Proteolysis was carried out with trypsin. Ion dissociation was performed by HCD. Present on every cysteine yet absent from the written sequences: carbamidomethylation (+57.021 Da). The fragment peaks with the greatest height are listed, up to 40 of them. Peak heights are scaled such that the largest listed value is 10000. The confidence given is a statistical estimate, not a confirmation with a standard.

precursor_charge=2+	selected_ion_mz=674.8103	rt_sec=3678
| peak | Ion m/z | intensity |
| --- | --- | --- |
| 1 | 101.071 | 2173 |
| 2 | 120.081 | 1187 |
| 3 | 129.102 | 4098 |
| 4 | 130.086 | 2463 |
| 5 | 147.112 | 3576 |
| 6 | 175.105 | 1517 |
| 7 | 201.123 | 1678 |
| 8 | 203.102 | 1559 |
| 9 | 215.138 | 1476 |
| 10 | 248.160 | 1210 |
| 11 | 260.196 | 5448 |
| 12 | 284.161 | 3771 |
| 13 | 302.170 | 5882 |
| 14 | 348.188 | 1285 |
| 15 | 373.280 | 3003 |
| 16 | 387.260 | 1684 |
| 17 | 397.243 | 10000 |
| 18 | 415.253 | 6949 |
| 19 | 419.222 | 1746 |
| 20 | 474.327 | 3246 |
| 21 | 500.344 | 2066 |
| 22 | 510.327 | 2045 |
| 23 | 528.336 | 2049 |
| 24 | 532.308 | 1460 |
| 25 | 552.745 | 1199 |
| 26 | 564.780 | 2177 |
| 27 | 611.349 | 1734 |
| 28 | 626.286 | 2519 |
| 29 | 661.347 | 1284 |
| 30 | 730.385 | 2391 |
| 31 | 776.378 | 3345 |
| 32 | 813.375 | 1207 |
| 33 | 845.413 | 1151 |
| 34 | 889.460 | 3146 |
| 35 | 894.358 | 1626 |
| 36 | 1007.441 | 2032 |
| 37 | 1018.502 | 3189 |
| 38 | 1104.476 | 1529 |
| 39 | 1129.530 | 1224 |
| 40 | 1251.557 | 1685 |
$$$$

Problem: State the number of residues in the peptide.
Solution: Residues: 11.

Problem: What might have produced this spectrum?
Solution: PPFLNEDCQTK (confidence 0.99)

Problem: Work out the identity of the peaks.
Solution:
101.071 → imm Q
120.081 → imm F
129.102 → y1-H2O
130.086 → y1-NH3
147.112 → y1
248.160 → y2
626.286 → y10^2
813.375 → b7
894.358 → y7
1007.441 → y8
1251.557 → y10